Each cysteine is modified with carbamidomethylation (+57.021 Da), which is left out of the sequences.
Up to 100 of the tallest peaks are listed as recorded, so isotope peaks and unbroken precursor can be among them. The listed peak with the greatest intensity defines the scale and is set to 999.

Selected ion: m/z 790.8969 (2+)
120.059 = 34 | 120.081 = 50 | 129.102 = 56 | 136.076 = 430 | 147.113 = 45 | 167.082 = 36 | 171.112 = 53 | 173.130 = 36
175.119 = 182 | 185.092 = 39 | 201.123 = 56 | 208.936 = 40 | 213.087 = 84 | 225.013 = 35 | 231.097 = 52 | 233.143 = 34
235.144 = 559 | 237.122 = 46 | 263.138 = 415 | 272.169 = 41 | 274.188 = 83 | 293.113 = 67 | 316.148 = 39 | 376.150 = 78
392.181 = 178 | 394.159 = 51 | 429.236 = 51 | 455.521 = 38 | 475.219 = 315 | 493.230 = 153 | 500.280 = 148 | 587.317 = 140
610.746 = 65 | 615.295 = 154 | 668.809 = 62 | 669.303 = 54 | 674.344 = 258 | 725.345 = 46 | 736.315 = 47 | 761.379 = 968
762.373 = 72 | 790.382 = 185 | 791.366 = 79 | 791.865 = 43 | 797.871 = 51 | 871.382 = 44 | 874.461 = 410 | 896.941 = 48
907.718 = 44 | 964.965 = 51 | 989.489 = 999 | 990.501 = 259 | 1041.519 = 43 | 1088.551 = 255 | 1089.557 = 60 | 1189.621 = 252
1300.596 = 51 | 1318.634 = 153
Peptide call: VYETVDISSSPEVR, 0.99
Mods: none
Theoretical neutral mass: 1579.7730 Da
Mass error: +4.0 ppm
Matched intensity: 81%
Protein's organism: Homo sapiens
Precursor neutral mass: 1579.779 Da
Assigned peaks: 989.489 (y9) | 761.379 (y7) | 235.144 (a2) | 136.076 (imm Y) | 263.138 (b2) | 874.461 (y8) | 475.219 (b4-H2O) | 990.501 (y9 iso1) | 674.344 (y6) | 1088.551 (y10) | 1189.621 (y11) | 175.119 (y1) | 392.181 (b3) | 493.230 (b4) | 1318.634 (y12) | 500.280 (y4) | 587.317 (y5) | 213.087 (int ET-H2O) | 274.188 (y2) | 376.150 (int YET-H2O) | 293.113 (int YE) | 1089.557 (y10 iso1) | 201.123 (int TV) | 231.097 (int ET) | 394.159 (int YET) | 429.236 (int TVDI) | 185.092 (int SP) | 316.148 (int TVD) | 167.082 (int SP-H2O) | 173.130 (int TV-CO)

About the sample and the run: Sample source (organism): Homo sapiens. Sample conditions: material: colorectal tissue, microdissected cells (FFPE); clinical group: cancer. Tandem mass spectra were obtained by HCD.